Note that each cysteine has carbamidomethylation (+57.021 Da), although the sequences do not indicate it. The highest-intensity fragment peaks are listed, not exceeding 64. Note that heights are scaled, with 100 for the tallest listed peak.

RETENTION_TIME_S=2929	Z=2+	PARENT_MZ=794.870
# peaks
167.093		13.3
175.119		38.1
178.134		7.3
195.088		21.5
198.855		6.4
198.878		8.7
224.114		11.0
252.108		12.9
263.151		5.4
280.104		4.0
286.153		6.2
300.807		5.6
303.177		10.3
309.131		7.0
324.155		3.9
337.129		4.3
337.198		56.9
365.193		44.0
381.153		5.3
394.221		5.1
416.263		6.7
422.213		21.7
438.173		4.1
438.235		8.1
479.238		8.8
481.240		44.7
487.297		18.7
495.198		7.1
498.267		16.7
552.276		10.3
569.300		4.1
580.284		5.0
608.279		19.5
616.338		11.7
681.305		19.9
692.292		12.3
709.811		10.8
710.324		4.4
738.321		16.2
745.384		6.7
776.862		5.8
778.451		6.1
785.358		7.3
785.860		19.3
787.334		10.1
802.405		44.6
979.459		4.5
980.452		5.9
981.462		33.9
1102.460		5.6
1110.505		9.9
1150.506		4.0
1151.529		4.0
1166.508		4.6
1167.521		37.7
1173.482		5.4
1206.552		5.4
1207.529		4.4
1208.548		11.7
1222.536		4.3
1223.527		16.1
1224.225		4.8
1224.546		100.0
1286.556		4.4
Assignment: no confident match

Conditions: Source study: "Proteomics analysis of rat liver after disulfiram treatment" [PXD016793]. Sample organism: Rattus norvegicus. Sample details: strain: Sprague-Dawley; material: liver; treatment: disulfiram; dose: 100 mg/kg body weight; medium: standard diet; time: 12 weeks. For digestion, trypsin was used. For these measurements the instrument was Q Exactive and fragmentation was done by HCD.